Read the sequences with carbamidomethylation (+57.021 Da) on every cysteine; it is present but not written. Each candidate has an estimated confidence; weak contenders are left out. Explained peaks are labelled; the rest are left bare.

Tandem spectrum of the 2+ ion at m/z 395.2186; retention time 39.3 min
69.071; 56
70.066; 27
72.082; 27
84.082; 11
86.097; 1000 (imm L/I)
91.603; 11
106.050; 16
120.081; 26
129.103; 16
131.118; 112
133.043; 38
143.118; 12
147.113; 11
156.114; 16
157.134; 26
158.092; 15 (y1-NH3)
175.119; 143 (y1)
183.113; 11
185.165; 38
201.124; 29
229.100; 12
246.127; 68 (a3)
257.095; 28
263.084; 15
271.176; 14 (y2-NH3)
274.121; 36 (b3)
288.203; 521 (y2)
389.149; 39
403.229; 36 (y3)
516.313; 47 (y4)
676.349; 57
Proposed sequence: MAALDLR
Match confidence: fairly confident
Chemical formula: C33H60N10O10S | Calculated monoisotopic mass: 788.4215 Da | Organism: Homo sapiens | Measured neutral mass: 788.423 Da | Order not fixed by the main ion series: M1-A3

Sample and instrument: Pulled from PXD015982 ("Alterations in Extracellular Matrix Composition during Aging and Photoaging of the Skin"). The analysed material came from Homo sapiens. The study examines how intrinsic aging and photoaging change the proteomic composition of the human dermal extracellular matrix. Skin from six donors in two groups (likely young and aged) was sampled at the hip, the inner arm (sun-protected) and the forearm (sun-exposed). Each sample was split into sequential cellular, soluble ECM and insoluble ECM fractions, which were analysed separately. The sample: material: skin, inner arm (sun-protected); extract: cellular fraction (NaCl/CHAPS). The protease here was trypsin. The mass spectrometer was LTQ Orbitrap Velos.